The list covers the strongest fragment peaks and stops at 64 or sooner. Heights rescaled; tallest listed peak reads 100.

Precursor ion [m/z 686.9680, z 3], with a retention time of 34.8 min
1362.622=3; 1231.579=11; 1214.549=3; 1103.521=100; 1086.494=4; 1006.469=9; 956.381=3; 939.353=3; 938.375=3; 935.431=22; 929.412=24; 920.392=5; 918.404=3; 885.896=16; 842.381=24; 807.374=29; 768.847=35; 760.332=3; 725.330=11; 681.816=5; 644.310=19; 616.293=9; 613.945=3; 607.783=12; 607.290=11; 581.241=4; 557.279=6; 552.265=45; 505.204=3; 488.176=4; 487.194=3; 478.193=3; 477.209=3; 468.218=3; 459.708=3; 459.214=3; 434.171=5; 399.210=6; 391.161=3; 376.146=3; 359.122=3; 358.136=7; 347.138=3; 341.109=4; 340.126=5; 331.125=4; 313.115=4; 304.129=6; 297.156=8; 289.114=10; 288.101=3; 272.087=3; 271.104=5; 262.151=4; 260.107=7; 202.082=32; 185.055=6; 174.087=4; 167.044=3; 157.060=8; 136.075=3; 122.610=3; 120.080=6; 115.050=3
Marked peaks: 120.08 Imm-F | 136.08 Imm-Y | 174.09 a2+ | 185.06 b2-NH3+ | 202.08 b2+ | 260.11 int. MQ | 262.15 y2+ | 271.10 b3-H2O+ | 272.09 b3-NH3+ | 289.11 b3+ | 297.16 int. QPA | 347.14 int. SMQ | 358.14 b4-H2O+ | 359.12 b4-NH3+ | 376.15 b4+ | 399.21 y3+ | 434.17 int. SSMQ | 459.21 y8-H2O++ | 459.71 y8-NH3++ | 468.22 y8++ | 505.20 b5-H2O+ | 552.27 y10++ | 557.28 y5+ | 607.29 y11-H2O++ | 607.78 y11-NH3++ | 616.29 y11++ | 644.31 y6+ | 681.82 y12++ | 725.33 y13++ | 760.33 y14-NH3++ | 768.85 y14++ | 807.37 y7+ | 842.38 y15++ | 885.90 y16++ | 918.40 y8-NH3+ | 929.41 y17++ | 935.43 y8+ | 938.38 b9-H2O+ | 939.35 b9-NH3+ | 956.38 b9+ | 1006.47 y9+ | 1086.49 y10-NH3+ | 1103.52 y10+ | 1214.55 y11-NH3+ | 1231.58 y11+ | 1362.62 y12+
Assignment: SNSSFSSMQPAQYSSAHSR
Posterior probability: 99%
PTMs: none | Formula: C84H127N27O32S | Calculated mass: 2057.8861 Da | Precursor mass error: -1.9 ppm | Cleavages seen: 15 of 18 | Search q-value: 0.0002 | Order not shown by the fragments: S1-N2, S15-A16, S18-R19

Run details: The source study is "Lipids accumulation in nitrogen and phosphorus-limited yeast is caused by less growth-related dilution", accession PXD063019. Species in the dataset: Yarrowia lipolytica and Rhodotorula toruloides. Experimental condition: strain: IFO0880; material: cells; method: label-free data-dependent acquisition, Orbitrap Fusion Lumos. The enzyme used for digestion was trypsin. The data were collected using HCD fragmentation.